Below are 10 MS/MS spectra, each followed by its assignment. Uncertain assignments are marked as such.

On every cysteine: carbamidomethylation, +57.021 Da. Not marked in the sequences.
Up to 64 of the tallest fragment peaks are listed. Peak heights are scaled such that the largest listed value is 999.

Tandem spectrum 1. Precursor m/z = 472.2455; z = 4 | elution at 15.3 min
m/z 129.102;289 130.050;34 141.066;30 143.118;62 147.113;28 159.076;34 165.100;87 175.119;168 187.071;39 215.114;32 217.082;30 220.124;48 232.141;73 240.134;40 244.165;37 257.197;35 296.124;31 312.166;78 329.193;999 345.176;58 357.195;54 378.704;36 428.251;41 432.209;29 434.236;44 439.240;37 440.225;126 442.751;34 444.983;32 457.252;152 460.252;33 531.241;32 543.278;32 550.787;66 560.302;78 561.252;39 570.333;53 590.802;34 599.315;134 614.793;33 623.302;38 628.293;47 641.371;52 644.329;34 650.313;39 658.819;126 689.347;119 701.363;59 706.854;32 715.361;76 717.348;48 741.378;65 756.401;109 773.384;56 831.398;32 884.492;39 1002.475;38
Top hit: KKSTDEPSEKDALQPGR, 99%
Chemical formula: C78H132N24O30; Source protein: Fructose-1,6-bisphosphatase 1 (FBP1, P09467)
Ion assignments:
m/z 129.102;289(b2(2+)) 130.050;34(unknown) 141.066;30(unknown) 143.118;62(unknown) 147.113;28(unknown) 159.076;34(int DA-CO) 165.100;87(y3(2+)) 175.119;168(y1) 187.071;39(int DA) 215.114;32(y2-NH3) 217.082;30(int TD) 220.124;48(unknown) 232.141;73(y2) 240.134;40(unknown) 244.165;37(unknown) 257.197;35(b2) 296.124;31(unknown) 312.166;78(y3-NH3) 329.193;999(y3) 345.176;58(b6(2+)) 357.195;54(unknown) 378.704;36(y7(2+)) 428.251;41(b4-NH3) 432.209;29(int KSTD) 434.236;44(y8-NH3(2+)) 439.240;37(y4-H2O) 440.225;126(y4-NH3) 442.751;34(y8(2+)) 444.983;32(unknown) 457.252;152(y4) 460.252;33(unknown) 531.241;32(unknown) 543.278;32(b5-NH3) 550.787;66(y10(2+)) 560.302;78(b5) 561.252;39(unknown) 570.333;53(y5) 590.802;34(y11-NH3(2+)) 599.315;134(y11(2+)) 614.793;33(b11-NH3(2+)) 623.302;38(b11(2+)) 628.293;47(int PSEKDA) 641.371;52(y6) 644.329;34(unknown) 650.313;39(b12-NH3(2+)) 658.819;126(b12(2+)) 689.347;119(b6) 701.363;59(unknown) 706.854;32(b13-NH3(2+)) 715.361;76(b13(2+)) 717.348;48(unknown) 741.378;65(unknown) 756.401;109(y7) 773.384;56(unknown) 831.398;32(unknown) 884.492;39(y8) 1002.475;38(b9)

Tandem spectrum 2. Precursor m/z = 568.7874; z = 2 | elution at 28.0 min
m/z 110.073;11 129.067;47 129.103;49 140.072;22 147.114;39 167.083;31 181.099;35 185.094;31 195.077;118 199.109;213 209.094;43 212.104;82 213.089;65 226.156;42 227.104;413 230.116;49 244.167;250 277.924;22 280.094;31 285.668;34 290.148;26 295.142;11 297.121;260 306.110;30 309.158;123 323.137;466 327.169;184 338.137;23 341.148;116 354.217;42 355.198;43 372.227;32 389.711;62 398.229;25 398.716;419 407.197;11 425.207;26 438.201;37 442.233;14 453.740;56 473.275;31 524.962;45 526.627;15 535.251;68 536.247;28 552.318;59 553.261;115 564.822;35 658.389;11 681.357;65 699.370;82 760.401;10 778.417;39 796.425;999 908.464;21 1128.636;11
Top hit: [Gln->pyro-Glu]-QTQPEPTQPK, 99%
Chemical formula: C49H77N13O18; Source protein: Protein STPG3 (STPG3, Q8N7X2)
Ion assignments:
m/z 110.073;11(unknown) 129.067;47(unknown) 129.103;49(y1-H2O) 140.072;22(unknown) 147.114;39(y1) 167.083;31(unknown) 181.099;35(int PT-H2O) 185.094;31(a2) 195.077;118(b2-H2O) 199.109;213(int PT) 209.094;43(int PE-H2O) 212.104;82(int TQ-H2O) 213.089;65(b2) 226.156;42(y2-H2O) 227.104;413(int PE) 230.116;49(int TQ) 244.167;250(y2) 277.924;22(unknown) 280.094;31(unknown) 285.668;34(y5(2+)) 290.148;26(unknown) 295.142;11(unknown) 297.121;260(unknown) 306.110;30(unknown) 309.158;123(int TQP-H2O) 323.137;466(b3-H2O) 327.169;184(int TQP) 338.137;23(unknown) 341.148;116(b3) 354.217;42(y3-H2O) 355.198;43(y3-NH3) 372.227;32(y3) 389.711;62(y7-H2O(2+)) 398.229;25(unknown) 398.716;419(y7(2+)) 407.197;11(unknown) 425.207;26(int PEPT) 438.201;37(b4) 442.233;14(unknown) 453.740;56(y8-H2O(2+)) 473.275;31(y4) 524.962;45(unknown) 526.627;15(unknown) 535.251;68(unknown) 536.247;28(unknown) 552.318;59(y5-H2O) 553.261;115(unknown) 564.822;35(unknown) 658.389;11(unknown) 681.357;65(y6-H2O) 699.370;82(y6) 760.401;10(unknown) 778.417;39(y7-H2O) 796.425;999(y7) 908.464;21(unknown) 1128.636;11(unknown)

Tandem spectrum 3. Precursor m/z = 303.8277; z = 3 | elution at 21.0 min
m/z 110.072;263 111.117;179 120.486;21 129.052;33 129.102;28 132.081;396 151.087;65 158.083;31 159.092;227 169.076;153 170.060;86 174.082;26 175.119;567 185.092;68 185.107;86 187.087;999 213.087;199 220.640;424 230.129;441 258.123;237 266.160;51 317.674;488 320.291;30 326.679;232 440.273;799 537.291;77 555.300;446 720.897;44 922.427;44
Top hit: AWPDHKR, 95%
Chemical formula: C41H60N14O10; Source protein: Histone-lysine N-methyltransferase SMYD3 (SMYD3, Q9H7B4)
Ion assignments:
m/z 110.072;263(imm H) 111.117;179(unknown) 120.486;21(unknown) 129.052;33(unknown) 129.102;28(unknown) 132.081;396(unknown) 151.087;65(unknown) 158.083;31(unknown) 159.092;227(imm W) 169.076;153(unknown) 170.060;86(unknown) 174.082;26(unknown) 175.119;567(y1) 185.092;68(int PD-CO) 185.107;86(unknown) 187.087;999(unknown) 213.087;199(int PD) 220.640;424(y3(2+)) 230.129;441(a2) 258.123;237(b2) 266.160;51(int HK) 317.674;488(y5-H2O(2+)) 320.291;30(unknown) 326.679;232(y5(2+)) 440.273;799(y3) 537.291;77(y4-H2O) 555.300;446(y4) 720.897;44(unknown) 922.427;44(unknown)

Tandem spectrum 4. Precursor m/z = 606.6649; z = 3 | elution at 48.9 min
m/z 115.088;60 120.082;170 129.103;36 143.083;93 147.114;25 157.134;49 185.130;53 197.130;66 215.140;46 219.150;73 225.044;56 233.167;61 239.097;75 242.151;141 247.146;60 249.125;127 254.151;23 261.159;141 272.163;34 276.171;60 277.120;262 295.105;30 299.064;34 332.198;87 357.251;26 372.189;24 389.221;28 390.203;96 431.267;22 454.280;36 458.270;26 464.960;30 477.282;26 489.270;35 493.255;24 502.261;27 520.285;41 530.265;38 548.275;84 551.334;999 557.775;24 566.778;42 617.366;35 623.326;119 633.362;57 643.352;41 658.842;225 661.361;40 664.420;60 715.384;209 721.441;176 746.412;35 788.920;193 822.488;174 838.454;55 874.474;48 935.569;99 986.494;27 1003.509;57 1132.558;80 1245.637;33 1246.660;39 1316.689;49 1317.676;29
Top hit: AAVFLALEEQEKVENK, 99%
Chemical formula: C81H132N20O27; Source protein: Centrosomal protein 43 (CEP43, O95684)
Ion assignments:
m/z 115.088;60(a2) 120.082;170(imm F) 129.103;36(y1-H2O) 143.083;93(b2) 147.114;25(y1) 157.134;49(unknown) 185.130;53(unknown) 197.130;66(unknown) 215.140;46(unknown) 219.150;73(unknown) 225.044;56(unknown) 233.167;61(unknown) 239.097;75(unknown) 242.151;141(b3) 247.146;60(unknown) 249.125;127(unknown) 254.151;23(unknown) 261.159;141(y2) 272.163;34(unknown) 276.171;60(unknown) 277.120;262(unknown) 295.105;30(unknown) 299.064;34(unknown) 332.198;87(int FLA) 357.251;26(unknown) 372.189;24(y3-H2O) 389.221;28(b4) 390.203;96(y3) 431.267;22(int AVFL) 454.280;36(unknown) 458.270;26(unknown) 464.960;30(unknown) 477.282;26(unknown) 489.270;35(y4) 493.255;24(y8-H2O(2+)) 502.261;27(y8(2+)) 520.285;41(unknown) 530.265;38(unknown) 548.275;84(unknown) 551.334;999(unknown) 557.775;24(y9-H2O(2+)) 566.778;42(y9(2+)) 617.366;35(y5) 623.326;119(y10(2+)) 633.362;57(unknown) 643.352;41(unknown) 658.842;225(y11(2+)) 661.361;40(unknown) 664.420;60(unknown) 715.384;209(y12(2+)) 721.441;176(unknown) 746.412;35(y6) 788.920;193(y13(2+)) 822.488;174(unknown) 838.454;55(y14(2+)) 874.474;48(y7) 935.569;99(unknown) 986.494;27(y8-NH3) 1003.509;57(y8) 1132.558;80(y9) 1245.637;33(y10) 1246.660;39(unknown) 1316.689;49(y11) 1317.676;29(unknown)

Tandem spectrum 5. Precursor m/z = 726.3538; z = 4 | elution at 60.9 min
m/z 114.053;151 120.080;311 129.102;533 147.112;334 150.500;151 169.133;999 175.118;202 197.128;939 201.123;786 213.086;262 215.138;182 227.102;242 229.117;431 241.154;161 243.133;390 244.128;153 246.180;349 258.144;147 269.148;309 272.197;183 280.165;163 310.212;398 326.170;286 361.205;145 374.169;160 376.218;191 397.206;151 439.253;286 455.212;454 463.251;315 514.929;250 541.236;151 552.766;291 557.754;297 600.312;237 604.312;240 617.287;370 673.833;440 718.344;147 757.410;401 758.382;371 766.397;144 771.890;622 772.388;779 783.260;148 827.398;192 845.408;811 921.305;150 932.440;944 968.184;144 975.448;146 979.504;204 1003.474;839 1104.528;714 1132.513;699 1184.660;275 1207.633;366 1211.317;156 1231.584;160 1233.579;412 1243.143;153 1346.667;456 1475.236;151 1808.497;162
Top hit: VEDKPFEETGVEPVLETASSSAHSTQK, 99%
Chemical formula: C124H196N32O48; Source protein: Biorientation of chromosomes in cell division protein 1-like 1 (BOD1L1, Q8NFC6)
Ion assignments:
m/z 114.053;151(unknown) 120.080;311(imm F) 129.102;533(y1-H2O) 147.112;334(y1) 150.500;151(unknown) 169.133;999(int PV-CO) 175.118;202(unknown) 197.128;939(int PV) 201.123;786(a2) 213.086;262(unknown) 215.138;182(int LE-CO) 227.102;242(int EP) 229.117;431(b2) 241.154;161(unknown) 243.133;390(int LE) 244.128;153(int DK) 246.180;349(unknown) 258.144;147(y2-NH3) 269.148;309(unknown) 272.197;183(unknown) 280.165;163(unknown) 310.212;398(int PVL) 326.170;286(int VEP) 361.205;145(unknown) 374.169;160(int PFE) 376.218;191(y3) 397.206;151(unknown) 439.253;286(int EPVL) 455.212;454(b4-NH3) 463.251;315(y4) 514.929;250(y15(3+)) 541.236;151(unknown) 552.766;291(y11(2+)) 557.754;297(b10-H2O(2+)) 600.312;237(y5) 604.312;240(unknown) 617.287;370(y12(2+)) 673.833;440(y13(2+)) 718.344;147(unknown) 757.410;401(unknown) 758.382;371(y7) 766.397;144(unknown) 771.890;622(y15(2+)) 772.388;779(y15(2+)+i) 783.260;148(unknown) 827.398;192(b7-H2O) 845.408;811(b7) 921.305;150(unknown) 932.440;944(y9) 968.184;144(unknown) 975.448;146(unknown) 979.504;204(unknown) 1003.474;839(y10) 1104.528;714(y11) 1132.513;699(b10) 1184.660;275(unknown) 1207.633;366(unknown) 1211.317;156(unknown) 1231.584;160(b11) 1233.579;412(y12) 1243.143;153(unknown) 1346.667;456(y13) 1475.236;151(unknown) 1808.497;162(unknown)

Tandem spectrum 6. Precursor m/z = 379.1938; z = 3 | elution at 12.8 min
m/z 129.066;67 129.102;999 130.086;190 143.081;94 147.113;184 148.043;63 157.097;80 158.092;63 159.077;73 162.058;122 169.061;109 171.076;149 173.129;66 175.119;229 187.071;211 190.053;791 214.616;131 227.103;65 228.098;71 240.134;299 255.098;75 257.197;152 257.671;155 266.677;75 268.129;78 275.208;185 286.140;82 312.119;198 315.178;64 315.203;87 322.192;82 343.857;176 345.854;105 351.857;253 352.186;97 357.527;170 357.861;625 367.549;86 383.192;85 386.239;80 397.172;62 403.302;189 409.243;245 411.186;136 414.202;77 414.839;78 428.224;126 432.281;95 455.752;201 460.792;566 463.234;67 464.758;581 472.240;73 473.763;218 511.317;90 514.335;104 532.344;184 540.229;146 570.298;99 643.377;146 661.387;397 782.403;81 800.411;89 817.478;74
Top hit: [Acetyl]-M[Oxidation]EGVEEKKK, 99%
Chemical formula: C47H82N12O18S; Source protein: Large ribosomal subunit protein uL30 (RPL7, P18124)
Ion assignments:
m/z 129.066;67(unknown) 129.102;999(y1-H2O) 130.086;190(y1-NH3) 143.081;94(unknown) 147.113;184(y1) 148.043;63(unknown) 157.097;80(unknown) 158.092;63(unknown) 159.077;73(unknown) 162.058;122(a1) 169.061;109(unknown) 171.076;149(unknown) 173.129;66(unknown) 175.119;229(unknown) 187.071;211(unknown) 190.053;791(b1) 214.616;131(unknown) 227.103;65(unknown) 228.098;71(unknown) 240.134;299(unknown) 255.098;75(b2-CH4SO) 257.197;152(y2-H2O) 257.671;155(y4-H2O(2+)) 266.677;75(y4(2+)) 268.129;78(int EGV-H2O) 275.208;185(y2) 286.140;82(int EGV) 312.119;198(b3-CH4SO) 315.178;64(unknown) 315.203;87(unknown) 322.192;82(y5-H2O(2+)) 343.857;176(unknown) 345.854;105(unknown) 351.857;253(unknown) 352.186;97(unknown) 357.527;170(unknown) 357.861;625(p-CH4SO(3+)) 367.549;86(unknown) 383.192;85(unknown) 386.239;80(int EKK) 397.172;62(unknown) 403.302;189(y3) 409.243;245(y7(2+)) 411.186;136(b4-CH4SO) 414.202;77(unknown) 414.839;78(unknown) 428.224;126(unknown) 432.281;95(unknown) 455.752;201(unknown) 460.792;566(unknown) 463.234;67(unknown) 464.758;581(y8-H2O(2+)) 472.240;73(unknown) 473.763;218(y8(2+)) 511.317;90(unknown) 514.335;104(y4-H2O) 532.344;184(y4) 540.229;146(b5-CH4SO) 570.298;99(unknown) 643.377;146(y5-H2O) 661.387;397(y5) 782.403;81(unknown) 800.411;89(unknown) 817.478;74(y7)

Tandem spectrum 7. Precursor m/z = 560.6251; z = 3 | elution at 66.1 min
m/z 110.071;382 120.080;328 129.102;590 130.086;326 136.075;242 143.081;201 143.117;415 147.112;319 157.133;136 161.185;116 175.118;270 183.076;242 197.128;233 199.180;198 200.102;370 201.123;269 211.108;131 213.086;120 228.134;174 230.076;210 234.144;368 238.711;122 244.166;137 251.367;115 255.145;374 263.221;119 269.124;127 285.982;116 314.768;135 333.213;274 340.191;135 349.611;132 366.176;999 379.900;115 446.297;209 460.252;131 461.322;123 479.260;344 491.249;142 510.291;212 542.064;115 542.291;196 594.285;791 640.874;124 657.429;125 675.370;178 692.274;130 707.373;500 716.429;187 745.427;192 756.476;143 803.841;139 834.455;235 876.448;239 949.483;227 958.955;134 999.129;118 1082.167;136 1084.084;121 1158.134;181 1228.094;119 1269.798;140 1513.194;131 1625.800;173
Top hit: DIHLDLPSNNN[Deamidated]LVSK, 60%; or DIHLDLPSNN[Deamidated]NLVSK, 35%
Positional isomers that this scan does not fully resolve.
Source protein: Protein SON (SON, P18583)
Ion assignments for the first candidate:
m/z 110.071;382(imm H) 120.080;328(unknown) 129.102;590(y1-H2O) 130.086;326(y1-NH3) 136.075;242(unknown) 143.081;201(unknown) 143.117;415(unknown) 147.112;319(y1) 157.133;136(unknown) 161.185;116(unknown) 175.118;270(unknown) 183.076;242(unknown) 197.128;233(unknown) 199.180;198(unknown) 200.102;370(unknown) 201.123;269(a2) 211.108;131(b2-H2O) 213.086;120(unknown) 228.134;174(unknown) 230.076;210(unknown) 234.144;368(y2) 238.711;122(unknown) 244.166;137(unknown) 251.367;115(unknown) 255.145;374(unknown) 263.221;119(unknown) 269.124;127(unknown) 285.982;116(unknown) 314.768;135(unknown) 333.213;274(y3) 340.191;135(unknown) 349.611;132(unknown) 366.176;999(b3) 379.900;115(unknown) 446.297;209(y4) 460.252;131(unknown) 461.322;123(unknown) 479.260;344(b4) 491.249;142(unknown) 510.291;212(unknown) 542.064;115(unknown) 542.291;196(unknown) 594.285;791(b5) 640.874;124(unknown) 657.429;125(unknown) 675.370;178(y6) 692.274;130(unknown) 707.373;500(b6) 716.429;187(unknown) 745.427;192(unknown) 756.476;143(unknown) 803.841;139(unknown) 834.455;235(unknown) 876.448;239(y8) 949.483;227(unknown) 958.955;134(unknown) 999.129;118(unknown) 1082.167;136(unknown) 1084.084;121(unknown) 1158.134;181(unknown) 1228.094;119(unknown) 1269.798;140(unknown) 1513.194;131(unknown) 1625.800;173(unknown)

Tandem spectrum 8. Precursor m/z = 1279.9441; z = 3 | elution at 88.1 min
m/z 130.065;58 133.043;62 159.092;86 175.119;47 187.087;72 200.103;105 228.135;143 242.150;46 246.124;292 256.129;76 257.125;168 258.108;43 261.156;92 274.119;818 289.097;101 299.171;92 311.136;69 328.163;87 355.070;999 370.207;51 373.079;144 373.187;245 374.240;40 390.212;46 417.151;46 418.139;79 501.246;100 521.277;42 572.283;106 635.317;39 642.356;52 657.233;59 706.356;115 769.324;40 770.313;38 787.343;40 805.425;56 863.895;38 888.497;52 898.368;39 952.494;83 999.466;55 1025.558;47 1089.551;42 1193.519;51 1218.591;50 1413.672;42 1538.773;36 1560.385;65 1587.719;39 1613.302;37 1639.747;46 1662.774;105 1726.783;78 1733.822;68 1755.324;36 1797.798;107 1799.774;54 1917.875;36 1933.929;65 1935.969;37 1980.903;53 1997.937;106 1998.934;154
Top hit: SWVQAQGACQELGAQLLSLASYEEEHFVANM[Oxidation]LNK, 99%
Chemical formula: C167H257N45O55S2; Source protein: C-type mannose receptor 2 (MRC2, Q9UBG0)
Ion assignments:
m/z 130.065;58(unknown) 133.043;62(imm C(cam)) 159.092;86(imm W) 175.119;47(unknown) 187.087;72(unknown) 200.103;105(int QA) 228.135;143(int VQ) 242.150;46(int QL) 246.124;292(a2) 256.129;76(unknown) 257.125;168(int AQG) 258.108;43(int QE) 261.156;92(y2) 274.119;818(b2) 289.097;101(int CQ) 299.171;92(int VQA) 311.136;69(unknown) 328.163;87(int QAQ) 355.070;999(unknown) 370.207;51(int LGAQ) 373.079;144(unknown) 373.187;245(b3) 374.240;40(y3) 390.212;46(unknown) 417.151;46(unknown) 418.139;79(int CQE) 501.246;100(b4) 521.277;42(y4) 572.283;106(b5) 635.317;39(y5) 642.356;52(y6-CH4SO) 657.233;59(unknown) 706.356;115(y6) 769.324;40(unknown) 770.313;38(unknown) 787.343;40(unknown) 805.425;56(y7) 863.895;38(y14(2+)) 888.497;52(y8-CH4SO) 898.368;39(unknown) 952.494;83(y8) 999.466;55(y17(2+)) 1025.558;47(y9-CH4SO) 1089.551;42(y9) 1193.519;51(unknown) 1218.591;50(y10) 1413.672;42(unknown) 1538.773;36(unknown) 1560.385;65(unknown) 1587.719;39(unknown) 1613.302;37(unknown) 1639.747;46(y13) 1662.774;105(y14-CH4SO) 1726.783;78(y14) 1733.822;68(y15-CH4SO) 1755.324;36(unknown) 1797.798;107(y15) 1799.774;54(unknown) 1917.875;36(unknown) 1933.929;65(y17-CH4SO) 1935.969;37(unknown) 1980.903;53(y17-NH3) 1997.937;106(y17) 1998.934;154(y17+i)

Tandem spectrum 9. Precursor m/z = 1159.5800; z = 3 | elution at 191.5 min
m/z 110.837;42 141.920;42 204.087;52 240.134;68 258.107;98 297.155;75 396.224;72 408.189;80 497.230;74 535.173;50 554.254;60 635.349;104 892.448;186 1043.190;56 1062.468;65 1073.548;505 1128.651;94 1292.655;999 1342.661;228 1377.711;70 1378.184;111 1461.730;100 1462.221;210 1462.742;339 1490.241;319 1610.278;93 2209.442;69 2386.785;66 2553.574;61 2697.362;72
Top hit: EQPAAGPAAVPGGGSATAVRPPVPAVDFGNAQEAYR isolated at M+1, 30%; or EQPAAGPAAVPGGGSATAVRPPVPAVDFGN[Deamidated]AQEAYR, 15%; or EQPAAGPAAVPGGGSATAVRPPVPAVDFGNAQ[Deamidated]EAYR, 10%
Ion assignments for the first candidate:
m/z 110.837;42(unknown) 141.920;42(unknown) 204.087;52(unknown) 240.134;68(int PAA) 258.107;98(b2) 297.155;75(int QPA) 396.224;72(unknown) 408.189;80(b4-H2O) 497.230;74(b5) 535.173;50(unknown) 554.254;60(b6) 635.349;104(unknown) 892.448;186(b10) 1043.190;56(unknown) 1062.468;65(unknown) 1073.548;505(y34(3+)) 1128.651;94(unknown) 1292.655;999(y26(2+)) 1342.661;228(unknown) 1377.711;70(y28(2+)) 1378.184;111(unknown) 1461.730;100(y30(2+)) 1462.221;210(y30(2+)+i) 1462.742;339(unknown) 1490.241;319(y31(2+)) 1610.278;93(unknown) 2209.442;69(unknown) 2386.785;66(unknown) 2553.574;61(unknown) 2697.362;72(unknown)

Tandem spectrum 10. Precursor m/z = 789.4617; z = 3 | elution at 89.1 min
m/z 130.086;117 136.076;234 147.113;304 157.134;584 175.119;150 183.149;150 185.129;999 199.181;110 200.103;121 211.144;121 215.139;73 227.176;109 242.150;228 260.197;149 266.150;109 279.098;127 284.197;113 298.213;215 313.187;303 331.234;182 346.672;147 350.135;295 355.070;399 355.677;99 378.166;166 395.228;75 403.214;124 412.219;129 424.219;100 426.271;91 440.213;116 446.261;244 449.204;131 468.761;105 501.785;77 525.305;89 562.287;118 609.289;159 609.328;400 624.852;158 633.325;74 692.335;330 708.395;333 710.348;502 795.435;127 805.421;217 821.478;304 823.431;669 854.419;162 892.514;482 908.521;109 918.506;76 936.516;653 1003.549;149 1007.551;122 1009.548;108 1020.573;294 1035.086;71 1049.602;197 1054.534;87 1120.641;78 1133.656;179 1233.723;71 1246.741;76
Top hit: ALLPPAGTGQTLLLQALVYDAIK, 99%
Chemical formula: C110H184N26O31; Source protein: Immunoglobulin superfamily DCC subclass member 4 (IGDCC4, Q8TDY8)
Ion assignments:
m/z 130.086;117(y1-NH3) 136.076;234(imm Y) 147.113;304(y1) 157.134;584(a2) 175.119;150(unknown) 183.149;150(int LP-CO) 185.129;999(b2) 199.181;110(int LL-CO) 200.103;121(int QA) 211.144;121(int LP) 215.139;73(int TL) 227.176;109(int LL) 242.150;228(int LQ) 260.197;149(y2) 266.150;109(int PPA) 279.098;127(int YD) 284.197;113(int ALV) 298.213;215(b3) 313.187;303(int LQA) 331.234;182(y3) 346.672;147(unknown) 350.135;295(int YDA) 355.070;399(unknown) 355.677;99(unknown) 378.166;166(int VYD) 395.228;75(unknown) 403.214;124(unknown) 412.219;129(unknown) 424.219;100(int PPAGT) 426.271;91(int LLQA) 440.213;116(unknown) 446.261;244(y4) 449.204;131(int VYDA) 468.761;105(unknown) 501.785;77(y9-H2O(2+)) 525.305;89(unknown) 562.287;118(unknown) 609.289;159(unknown) 609.328;400(y5) 624.852;158(unknown) 633.325;74(unknown) 692.335;330(unknown) 708.395;333(y6) 710.348;502(unknown) 795.435;127(unknown) 805.421;217(unknown) 821.478;304(y7) 823.431;669(unknown) 854.419;162(unknown) 892.514;482(y8) 908.521;109(unknown) 918.506;76(unknown) 936.516;653(unknown) 1003.549;149(y9-NH3) 1007.551;122(b11) 1009.548;108(unknown) 1020.573;294(y9) 1035.086;71(y20(2+)) 1049.602;197(unknown) 1054.534;87(unknown) 1120.641;78(b12) 1133.656;179(y10) 1233.723;71(b13) 1246.741;76(y11)

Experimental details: Source organism: Homo sapiens. The protease here was trypsin. Fragmentation type: HCD.